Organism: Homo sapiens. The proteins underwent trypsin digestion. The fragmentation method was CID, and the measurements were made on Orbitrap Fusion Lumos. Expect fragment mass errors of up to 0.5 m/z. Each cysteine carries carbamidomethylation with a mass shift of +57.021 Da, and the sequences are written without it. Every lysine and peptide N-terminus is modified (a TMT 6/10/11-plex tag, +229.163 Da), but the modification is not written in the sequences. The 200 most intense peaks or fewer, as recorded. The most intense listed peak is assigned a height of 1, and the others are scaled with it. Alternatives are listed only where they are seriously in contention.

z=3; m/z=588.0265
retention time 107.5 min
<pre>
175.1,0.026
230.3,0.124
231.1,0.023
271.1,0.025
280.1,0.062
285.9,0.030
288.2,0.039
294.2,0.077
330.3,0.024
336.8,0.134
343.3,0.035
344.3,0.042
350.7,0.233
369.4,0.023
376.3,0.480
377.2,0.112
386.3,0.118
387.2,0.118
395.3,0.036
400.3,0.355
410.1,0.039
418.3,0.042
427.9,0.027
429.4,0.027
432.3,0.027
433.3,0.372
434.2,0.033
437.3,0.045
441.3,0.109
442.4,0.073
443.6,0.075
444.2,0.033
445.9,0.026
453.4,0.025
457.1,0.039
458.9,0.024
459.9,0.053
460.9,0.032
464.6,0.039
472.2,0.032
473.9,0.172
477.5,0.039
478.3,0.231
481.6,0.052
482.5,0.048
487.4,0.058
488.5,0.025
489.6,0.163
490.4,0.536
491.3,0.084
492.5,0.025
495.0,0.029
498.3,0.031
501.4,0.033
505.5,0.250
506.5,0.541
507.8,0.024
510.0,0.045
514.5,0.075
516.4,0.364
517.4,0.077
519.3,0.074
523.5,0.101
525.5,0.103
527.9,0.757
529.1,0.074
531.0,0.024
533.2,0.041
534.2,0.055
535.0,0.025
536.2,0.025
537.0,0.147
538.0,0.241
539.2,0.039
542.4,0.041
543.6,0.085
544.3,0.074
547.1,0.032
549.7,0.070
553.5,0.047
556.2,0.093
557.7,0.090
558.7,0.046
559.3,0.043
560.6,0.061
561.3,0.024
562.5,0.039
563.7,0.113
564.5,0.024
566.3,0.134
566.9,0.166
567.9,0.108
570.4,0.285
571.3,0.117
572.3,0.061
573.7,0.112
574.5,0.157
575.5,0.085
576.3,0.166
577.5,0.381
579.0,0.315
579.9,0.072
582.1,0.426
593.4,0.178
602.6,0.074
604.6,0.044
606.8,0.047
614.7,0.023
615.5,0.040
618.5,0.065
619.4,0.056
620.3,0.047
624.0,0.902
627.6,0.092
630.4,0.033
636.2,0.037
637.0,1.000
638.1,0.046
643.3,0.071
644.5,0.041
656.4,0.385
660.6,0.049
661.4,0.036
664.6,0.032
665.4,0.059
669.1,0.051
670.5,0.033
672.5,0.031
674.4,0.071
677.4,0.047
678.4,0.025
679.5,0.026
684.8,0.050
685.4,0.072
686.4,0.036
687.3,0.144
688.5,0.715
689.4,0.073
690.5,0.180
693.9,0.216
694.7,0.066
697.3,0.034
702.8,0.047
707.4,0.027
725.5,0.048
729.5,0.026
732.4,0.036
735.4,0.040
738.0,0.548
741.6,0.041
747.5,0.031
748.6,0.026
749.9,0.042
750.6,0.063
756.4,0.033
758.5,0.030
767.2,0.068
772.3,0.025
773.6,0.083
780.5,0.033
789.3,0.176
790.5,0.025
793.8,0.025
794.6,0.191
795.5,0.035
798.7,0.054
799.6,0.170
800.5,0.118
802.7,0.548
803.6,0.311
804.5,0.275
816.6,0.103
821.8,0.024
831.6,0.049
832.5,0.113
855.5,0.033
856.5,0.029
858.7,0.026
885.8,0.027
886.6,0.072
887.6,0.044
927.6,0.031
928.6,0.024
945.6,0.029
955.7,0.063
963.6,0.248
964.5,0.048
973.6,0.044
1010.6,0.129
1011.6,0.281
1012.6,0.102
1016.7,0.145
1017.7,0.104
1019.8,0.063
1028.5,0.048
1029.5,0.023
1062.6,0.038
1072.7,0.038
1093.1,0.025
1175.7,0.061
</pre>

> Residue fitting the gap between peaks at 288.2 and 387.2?
The difference is 99.0, which corresponds to valine (V), residue mass 99.1.

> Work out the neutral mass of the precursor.
It comes to 1761.058 Da, via (m/z − 1.00728) × 3.

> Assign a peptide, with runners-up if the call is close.
* KLVFQGDEVLR, 0.99

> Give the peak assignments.
mz,ion
624.0,b_7²⁺
688.5,y_6 or b_8²⁺
738.0,b_9²⁺
582.1,parent-H2O³⁺
516.4,y_4
963.6,y_8
538.0,b_5²⁺
794.6,b_10²⁺
799.6,b_3 or y_7-NH3
387.2,y_3
816.6,y_7
557.7,b_6-H2O²⁺
517.4,y_4 iso1
1175.7,y_10
964.5,y_8 iso1
288.2,y_2
1062.6,y_9

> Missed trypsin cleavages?
The number of missed sites is 1: after K1.

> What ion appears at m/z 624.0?
It is b_7²⁺ at m/z 624.0: the first 7 residues (KLVFQGD), charge 2+.

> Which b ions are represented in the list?
b5, b7, b9 and b10.